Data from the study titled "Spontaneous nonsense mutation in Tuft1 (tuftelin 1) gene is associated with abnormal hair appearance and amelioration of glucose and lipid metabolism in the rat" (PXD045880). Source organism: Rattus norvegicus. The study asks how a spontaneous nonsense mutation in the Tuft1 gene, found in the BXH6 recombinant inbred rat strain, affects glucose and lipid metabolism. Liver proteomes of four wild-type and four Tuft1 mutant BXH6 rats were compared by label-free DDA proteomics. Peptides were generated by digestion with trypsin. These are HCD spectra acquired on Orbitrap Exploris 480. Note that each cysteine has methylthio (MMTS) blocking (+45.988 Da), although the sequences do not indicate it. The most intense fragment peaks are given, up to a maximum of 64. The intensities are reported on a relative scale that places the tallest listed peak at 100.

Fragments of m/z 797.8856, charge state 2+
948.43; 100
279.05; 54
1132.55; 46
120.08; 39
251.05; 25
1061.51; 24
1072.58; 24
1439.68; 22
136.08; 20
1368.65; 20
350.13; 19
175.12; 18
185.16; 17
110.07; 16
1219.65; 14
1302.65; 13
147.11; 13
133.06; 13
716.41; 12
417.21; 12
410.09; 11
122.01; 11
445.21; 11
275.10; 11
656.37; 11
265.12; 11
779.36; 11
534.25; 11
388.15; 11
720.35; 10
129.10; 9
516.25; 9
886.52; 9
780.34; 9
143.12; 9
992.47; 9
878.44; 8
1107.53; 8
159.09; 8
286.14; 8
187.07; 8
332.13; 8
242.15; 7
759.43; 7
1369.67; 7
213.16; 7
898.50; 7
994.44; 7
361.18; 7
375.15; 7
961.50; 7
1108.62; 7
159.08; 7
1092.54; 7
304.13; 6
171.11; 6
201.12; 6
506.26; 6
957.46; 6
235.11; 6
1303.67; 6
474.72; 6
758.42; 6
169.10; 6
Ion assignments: 136.08 (imm(Y)); 175.12 (y_1); 242.15 (GIA internal); 265.12 (a_2); 275.10 (b_2-H2O); 332.13 (b_3-H2O); 350.13 (b_3); 361.18 (y_3); 445.21 (b_4-H2O); 474.72 (y_8^2+); 506.26 (a_5); 516.25 (b_5-H2O); 534.25 (b_5); 948.43 (y_8); 1061.51 (y_9); 1132.55 (y_10); 1302.65 (y_12)
Best match: EYGIALPCLLDADR (confident, 99%)
Mods: only the fixed ones | Intensity explained: 37% | Cleavages seen: 7 of 13 | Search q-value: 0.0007 | Source protein: Negative regulator of ubiquitin-like proteins 1 (Nub1, A0ABK0LZ87) | Residues: 258-271 | Precursor neutral mass: 1593.757 Da